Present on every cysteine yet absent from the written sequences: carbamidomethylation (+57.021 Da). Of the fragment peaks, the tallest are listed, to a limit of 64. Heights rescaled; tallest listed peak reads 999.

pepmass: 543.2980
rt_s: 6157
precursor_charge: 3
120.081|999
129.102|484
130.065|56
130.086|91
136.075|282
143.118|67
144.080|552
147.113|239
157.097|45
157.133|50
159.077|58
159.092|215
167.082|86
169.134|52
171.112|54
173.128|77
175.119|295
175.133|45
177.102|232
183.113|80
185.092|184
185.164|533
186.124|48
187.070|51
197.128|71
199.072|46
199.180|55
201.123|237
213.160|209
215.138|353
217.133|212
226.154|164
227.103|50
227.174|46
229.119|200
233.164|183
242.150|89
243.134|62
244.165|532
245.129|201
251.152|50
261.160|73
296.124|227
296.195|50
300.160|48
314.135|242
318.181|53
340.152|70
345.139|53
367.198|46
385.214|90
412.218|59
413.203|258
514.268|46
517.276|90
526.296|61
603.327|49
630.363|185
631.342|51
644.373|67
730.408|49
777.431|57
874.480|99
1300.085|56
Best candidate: IVPSEVEPFLSWPK
Confidence: very strong, 99%
Modified residues: none
Calculated mass: 1626.8657 Da
Explained intensity: 48%
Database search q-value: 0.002
Organism: Homo sapiens
Observed mass: 1626.872 Da
Peak annotations: 120.081 -> immonium F; 185.164 -> a2+; 244.165 -> y2+; 129.102 -> y1-H2O+; 413.203 -> VPSE internal; 314.135 -> PSE internal; 147.113 -> y1+; 296.124 -> PSE-H2O internal; 159.092 -> immonium W; 213.160 -> b2+; 630.363 -> y5+; 226.154 -> y2-H2O+; 874.480 -> y7+; 130.086 -> y1-NH3+; 517.276 -> y4+; 526.296 -> b5+; 777.431 -> y6+

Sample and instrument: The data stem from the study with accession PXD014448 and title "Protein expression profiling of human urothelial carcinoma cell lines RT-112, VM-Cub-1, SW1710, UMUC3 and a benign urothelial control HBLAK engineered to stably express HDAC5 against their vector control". Organism of origin: Homo sapiens. Experimental condition: strain: VM-CUB-1; material: cultured cells; genotype: empty vector control; health: urothelial carcinoma; medium: DMEM GlutaMAX with 10% fetal calf serum. Cleavage enzyme: trypsin. Tandem mass spectra were obtained on Q Exactive by means of HCD fragmentation.